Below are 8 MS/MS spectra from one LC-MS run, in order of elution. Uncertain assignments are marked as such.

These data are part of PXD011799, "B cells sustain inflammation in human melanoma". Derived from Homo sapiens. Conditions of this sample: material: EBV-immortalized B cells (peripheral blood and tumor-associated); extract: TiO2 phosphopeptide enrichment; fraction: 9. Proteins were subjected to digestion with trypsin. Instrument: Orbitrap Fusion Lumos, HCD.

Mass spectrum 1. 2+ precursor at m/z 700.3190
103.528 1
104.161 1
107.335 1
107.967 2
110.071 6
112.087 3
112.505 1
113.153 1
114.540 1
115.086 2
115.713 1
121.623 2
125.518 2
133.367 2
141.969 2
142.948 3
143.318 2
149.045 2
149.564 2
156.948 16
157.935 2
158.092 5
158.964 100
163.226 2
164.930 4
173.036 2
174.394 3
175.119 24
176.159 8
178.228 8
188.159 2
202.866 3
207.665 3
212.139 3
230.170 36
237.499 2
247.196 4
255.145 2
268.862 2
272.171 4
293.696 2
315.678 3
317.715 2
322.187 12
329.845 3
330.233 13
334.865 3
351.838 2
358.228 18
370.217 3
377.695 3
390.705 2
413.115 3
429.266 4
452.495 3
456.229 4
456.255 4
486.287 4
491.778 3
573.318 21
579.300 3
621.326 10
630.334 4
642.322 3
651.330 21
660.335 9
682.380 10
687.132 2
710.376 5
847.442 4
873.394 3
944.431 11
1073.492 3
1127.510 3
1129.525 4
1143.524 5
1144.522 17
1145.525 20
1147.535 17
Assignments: 110.071 imm(H); 112.087 imm(R-NH3); 158.092 y1-NH3; 175.119 y1; 230.170 whole tag; 322.187 y2; 330.233 a1; 358.228 b1; 429.266 b2; 456.229 b7^2; 486.287 b3; 573.318 b4; 651.330 parent-H3PO4^2; 682.380 a5; 710.376 b5; 873.394 y8-H3PO4; 944.431 y9-H3PO4
Candidates, best first: {"(tmt)-QAGSHSNS(ph)FR": "85%", "(tmt)-QAGSHS(ph)NSFR": "15%"}

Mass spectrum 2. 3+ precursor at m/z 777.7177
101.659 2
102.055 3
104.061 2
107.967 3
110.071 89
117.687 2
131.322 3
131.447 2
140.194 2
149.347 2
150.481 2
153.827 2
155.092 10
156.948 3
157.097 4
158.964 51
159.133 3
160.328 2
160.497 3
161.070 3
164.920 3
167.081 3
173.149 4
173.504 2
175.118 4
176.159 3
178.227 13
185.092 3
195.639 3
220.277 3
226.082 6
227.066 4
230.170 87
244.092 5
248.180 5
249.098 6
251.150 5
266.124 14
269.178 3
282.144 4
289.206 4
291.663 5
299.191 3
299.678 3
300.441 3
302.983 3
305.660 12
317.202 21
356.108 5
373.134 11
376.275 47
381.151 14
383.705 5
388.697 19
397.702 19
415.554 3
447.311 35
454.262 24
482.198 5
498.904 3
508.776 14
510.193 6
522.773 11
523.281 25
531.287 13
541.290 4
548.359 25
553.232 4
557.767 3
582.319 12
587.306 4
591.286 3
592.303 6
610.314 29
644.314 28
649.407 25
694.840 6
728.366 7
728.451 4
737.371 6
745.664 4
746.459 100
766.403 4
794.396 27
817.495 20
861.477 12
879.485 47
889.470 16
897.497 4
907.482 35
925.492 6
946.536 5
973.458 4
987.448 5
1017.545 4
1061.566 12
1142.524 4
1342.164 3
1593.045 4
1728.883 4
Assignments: 102.055 imm(E); 110.071 imm(H); 157.097 PS-CO internal; 167.081 PS-H2O internal; 185.092 PS internal; 230.170 whole tag; 244.092 QD internal; 251.150 LH internal; 266.124 HQ internal; 289.206 a1; 305.660 b4-H3PO4^2; 317.202 b1; 373.134 QDE internal; 376.275 y1; 381.151 HQD internal; 397.702 b6-H3PO4^2; 447.311 y2; 454.262 b2; 510.193 HQDE internal; 522.773 b8-H3PO4^2; 523.281 b3-H2O; 531.287 y8^2; 541.290 b3; 548.359 y3; 610.314 b4-H3PO4; 644.314 b10-H3PO4^2; 649.407 y4; 728.451 y5-H2O; 746.459 y5; 794.396 b6-H3PO4; 817.495 y6; 907.482 b7-H3PO4; 946.536 y7; 987.448 b7-H2O; 1061.566 y8; 1142.524 b8
Candidates, best first: {"(tmt)-SHSS(ph)PSLHQDEAPTTAK(tmt)": "90%"}

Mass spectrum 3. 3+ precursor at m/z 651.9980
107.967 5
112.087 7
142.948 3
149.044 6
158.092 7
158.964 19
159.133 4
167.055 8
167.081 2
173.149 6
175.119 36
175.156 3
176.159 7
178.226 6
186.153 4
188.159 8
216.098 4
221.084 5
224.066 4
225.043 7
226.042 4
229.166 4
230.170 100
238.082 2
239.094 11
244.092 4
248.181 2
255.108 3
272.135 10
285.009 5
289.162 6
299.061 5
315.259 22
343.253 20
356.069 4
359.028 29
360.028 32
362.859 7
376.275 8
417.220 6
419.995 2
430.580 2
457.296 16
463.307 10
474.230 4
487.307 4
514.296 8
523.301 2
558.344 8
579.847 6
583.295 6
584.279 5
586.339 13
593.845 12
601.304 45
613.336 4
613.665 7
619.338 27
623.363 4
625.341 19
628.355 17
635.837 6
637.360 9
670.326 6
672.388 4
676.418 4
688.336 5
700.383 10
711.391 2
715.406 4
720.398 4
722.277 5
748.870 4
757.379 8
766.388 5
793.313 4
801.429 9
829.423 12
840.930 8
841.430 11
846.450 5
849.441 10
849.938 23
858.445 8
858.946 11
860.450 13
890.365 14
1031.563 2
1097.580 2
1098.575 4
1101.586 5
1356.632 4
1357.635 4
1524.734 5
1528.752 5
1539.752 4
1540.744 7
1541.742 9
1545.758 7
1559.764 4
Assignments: 112.087 imm(R-NH3); 158.092 y1-NH3; 175.119 y1; 230.170 whole tag; 272.135 y2-NH3; 289.162 y2; 315.259 a1; 343.253 b1; 417.220 y3; 457.296 b2; 514.296 y7-H3PO4^2; 558.344 a3; 583.295 y5-H2O; 584.279 y5-NH3; 586.339 b3; 593.845 b6^2; 601.304 y5; 619.338 parent-H3PO4^3; 628.355 b7-H3PO4^2; 635.837 y9-H3PO4^2; 670.326 y6-H3PO4; 672.388 a4; 700.383 b4; 720.398 b9-H3PO4^2; 757.379 y11-H3PO4^2; 801.429 a5; 829.423 b5
Candidates, best first: {"(tmt)-INENEK(tmt)S(ph)PSQNR": "99%"}

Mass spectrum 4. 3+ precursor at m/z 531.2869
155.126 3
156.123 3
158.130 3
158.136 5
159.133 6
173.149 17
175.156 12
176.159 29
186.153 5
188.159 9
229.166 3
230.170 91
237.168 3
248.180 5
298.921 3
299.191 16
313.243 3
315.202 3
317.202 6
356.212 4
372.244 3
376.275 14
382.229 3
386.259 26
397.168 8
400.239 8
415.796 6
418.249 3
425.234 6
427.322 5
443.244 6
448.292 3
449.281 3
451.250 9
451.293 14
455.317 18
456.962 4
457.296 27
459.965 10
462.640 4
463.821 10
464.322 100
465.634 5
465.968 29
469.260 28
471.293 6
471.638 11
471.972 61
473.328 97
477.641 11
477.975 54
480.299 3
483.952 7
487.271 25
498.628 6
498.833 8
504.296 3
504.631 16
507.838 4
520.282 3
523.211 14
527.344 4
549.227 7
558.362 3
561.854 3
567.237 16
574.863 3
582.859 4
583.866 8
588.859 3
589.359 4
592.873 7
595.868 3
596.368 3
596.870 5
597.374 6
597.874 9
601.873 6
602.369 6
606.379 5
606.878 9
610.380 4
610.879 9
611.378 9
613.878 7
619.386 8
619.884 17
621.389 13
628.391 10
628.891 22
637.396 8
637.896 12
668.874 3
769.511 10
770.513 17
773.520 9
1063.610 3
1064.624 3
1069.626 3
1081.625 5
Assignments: 230.170 whole tag; 237.168 y2^2; 376.275 y1; 397.168 b1; 400.239 b2-H3PO4; 415.796 y3^2; 455.317 y2-H2O; 464.322 y4^2; 473.328 y2; 498.628 parent-H3PO4^3; 498.833 y5-H3PO4^2; 567.237 b3-H3PO4
Candidates, best first: {"(tmt)-S(ph)TS(ph)PK(tmt)PK(tmt)": "60%", "(tmt)-ST(ph)S(ph)PK(tmt)PK(tmt)": "35%"}

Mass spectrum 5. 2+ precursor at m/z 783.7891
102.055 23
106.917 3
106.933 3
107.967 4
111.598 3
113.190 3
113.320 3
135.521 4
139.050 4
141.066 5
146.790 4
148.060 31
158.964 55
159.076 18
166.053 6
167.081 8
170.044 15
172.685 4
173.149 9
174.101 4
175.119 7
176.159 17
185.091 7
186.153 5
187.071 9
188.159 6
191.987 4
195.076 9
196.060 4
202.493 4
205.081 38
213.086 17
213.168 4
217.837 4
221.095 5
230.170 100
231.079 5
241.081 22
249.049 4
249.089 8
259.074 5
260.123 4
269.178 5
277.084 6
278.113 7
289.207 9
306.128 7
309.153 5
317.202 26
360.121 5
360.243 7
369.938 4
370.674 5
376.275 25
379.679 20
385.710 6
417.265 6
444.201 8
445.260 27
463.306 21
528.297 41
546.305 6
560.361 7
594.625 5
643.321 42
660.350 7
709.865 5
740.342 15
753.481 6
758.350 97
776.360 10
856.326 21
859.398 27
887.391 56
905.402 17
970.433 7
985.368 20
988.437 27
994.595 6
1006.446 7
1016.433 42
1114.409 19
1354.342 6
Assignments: 102.055 imm(E); 141.066 TG-H2O internal; 148.060 y1; 159.076 TG internal; 187.071 y2-H2O; 205.081 y2; 221.095 M(ox)T-CO internal; 230.170 whole tag; 231.079 M(ox)T-H2O internal; 249.089 M(ox)T internal; 259.074 EM(ox)-H2O internal; 277.084 EM(ox) internal; 289.207 a1; 306.128 y3; 317.202 b1; 417.265 a2; 445.260 b2; 528.297 b3-H3PO4; 643.321 b4-H3PO4; 758.350 b5-H3PO4; 856.326 b5; 887.391 b6-H3PO4; 985.368 b6; 1016.433 b7-H3PO4; 1114.409 b7
Candidates, best first: {"(tmt)-SQT(ph)DDEEM(ox)TGE": "99%"}

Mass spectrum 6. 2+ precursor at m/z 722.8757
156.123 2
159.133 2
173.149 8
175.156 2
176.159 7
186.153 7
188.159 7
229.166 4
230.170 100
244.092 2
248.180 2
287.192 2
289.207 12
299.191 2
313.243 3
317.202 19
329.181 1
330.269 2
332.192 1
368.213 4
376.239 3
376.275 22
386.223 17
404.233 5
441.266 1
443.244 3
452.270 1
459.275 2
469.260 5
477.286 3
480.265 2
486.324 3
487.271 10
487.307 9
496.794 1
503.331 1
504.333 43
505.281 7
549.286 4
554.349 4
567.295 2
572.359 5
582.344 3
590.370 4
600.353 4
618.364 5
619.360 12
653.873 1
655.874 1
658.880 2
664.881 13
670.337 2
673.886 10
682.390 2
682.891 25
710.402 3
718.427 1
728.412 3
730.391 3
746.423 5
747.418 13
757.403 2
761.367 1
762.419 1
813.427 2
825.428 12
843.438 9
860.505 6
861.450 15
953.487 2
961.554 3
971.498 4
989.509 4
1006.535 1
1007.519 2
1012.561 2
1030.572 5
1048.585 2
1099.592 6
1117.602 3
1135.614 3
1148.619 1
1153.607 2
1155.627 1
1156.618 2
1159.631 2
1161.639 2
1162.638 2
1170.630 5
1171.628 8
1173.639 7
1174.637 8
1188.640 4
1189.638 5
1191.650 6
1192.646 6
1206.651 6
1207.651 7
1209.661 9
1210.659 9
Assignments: 230.170 whole tag; 289.207 a1; 317.202 b1; 376.239 a2; 376.275 y1; 386.223 b2-H2O; 404.233 b2; 486.324 y2-H2O; 487.271 b3-H3PO4; 487.307 y2-NH3; 504.333 y2; 600.353 b4-H3PO4; 619.360 y3; 673.886 parent-H3PO4^2; 728.412 b5-H3PO4; 730.391 y4-NH3; 747.418 y4; 843.438 b6-H3PO4; 860.505 y5; 971.498 b7-H3PO4; 1030.572 y7-H3PO4
Candidates, best first: {"(tmt)-SST(ph)IQDQK(tmt)": "60%", "(tmt)-SS(ph)TIQDQK(tmt)": "35%"}

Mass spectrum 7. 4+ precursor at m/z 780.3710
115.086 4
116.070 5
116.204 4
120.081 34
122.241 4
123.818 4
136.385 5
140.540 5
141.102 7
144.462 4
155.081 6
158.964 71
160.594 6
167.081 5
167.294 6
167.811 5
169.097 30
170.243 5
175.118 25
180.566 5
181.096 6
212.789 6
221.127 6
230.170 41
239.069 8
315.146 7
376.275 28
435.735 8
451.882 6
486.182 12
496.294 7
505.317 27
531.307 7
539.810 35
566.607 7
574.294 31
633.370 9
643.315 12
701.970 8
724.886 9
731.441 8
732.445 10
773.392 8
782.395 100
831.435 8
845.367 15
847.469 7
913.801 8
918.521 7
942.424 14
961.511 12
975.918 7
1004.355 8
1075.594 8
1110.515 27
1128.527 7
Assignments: 120.081 imm(F); 141.102 PA-CO internal; 155.081 PG internal; 169.097 PA internal; 175.118 y1; 230.170 whole tag; 486.182 PGTDD internal; 496.294 b5^2; 539.810 b6^2; 574.294 y5; 643.315 y6-H3PO4; 724.886 b10^2; 773.392 b11-H2O^2; 782.395 b11^2; 845.367 y8-H3PO4; 942.424 y9-H3PO4; 1110.515 y11-H3PO4
Candidates, best first: {"(tmt)-SK(tmt)ETSSPGTDDVFTPAPSDS(ph)PSSQR": "85%"}

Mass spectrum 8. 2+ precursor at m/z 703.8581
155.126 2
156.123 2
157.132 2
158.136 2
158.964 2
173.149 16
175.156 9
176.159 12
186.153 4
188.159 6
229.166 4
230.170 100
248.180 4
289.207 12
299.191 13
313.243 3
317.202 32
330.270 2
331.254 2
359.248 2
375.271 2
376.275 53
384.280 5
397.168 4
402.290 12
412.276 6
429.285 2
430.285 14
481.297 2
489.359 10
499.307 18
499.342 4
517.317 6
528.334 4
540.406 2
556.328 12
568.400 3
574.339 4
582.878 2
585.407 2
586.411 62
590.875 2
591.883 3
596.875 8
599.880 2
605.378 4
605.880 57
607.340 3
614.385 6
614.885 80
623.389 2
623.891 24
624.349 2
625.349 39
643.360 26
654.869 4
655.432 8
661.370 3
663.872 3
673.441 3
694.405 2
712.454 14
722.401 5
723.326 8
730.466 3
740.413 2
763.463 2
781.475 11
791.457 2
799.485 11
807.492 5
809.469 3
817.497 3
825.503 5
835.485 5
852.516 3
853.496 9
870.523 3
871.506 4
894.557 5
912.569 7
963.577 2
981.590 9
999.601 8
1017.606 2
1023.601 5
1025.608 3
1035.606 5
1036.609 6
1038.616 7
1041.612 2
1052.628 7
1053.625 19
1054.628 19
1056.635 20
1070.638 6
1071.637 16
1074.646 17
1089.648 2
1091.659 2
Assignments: 230.170 whole tag; 359.248 y1-NH3; 376.275 y1; 397.168 b1; 412.276 b2-H3PO4; 489.359 y2; 499.307 b3-H3PO4; 556.328 b4-H3PO4; 568.400 y3-H2O; 586.411 y3; 654.869 parent-H3PO4^2; 655.432 y4-H3PO4; 712.454 y5-H3PO4; 723.326 b5-H3PO4; 799.485 y6-H3PO4; 912.569 y7-H3PO4
Candidates, best first: {"(tmt)-S(ph)LSGS(ph)PLK(tmt)": "90%", "(tmt)-SLS(ph)GS(ph)PLK(tmt)": "10%"}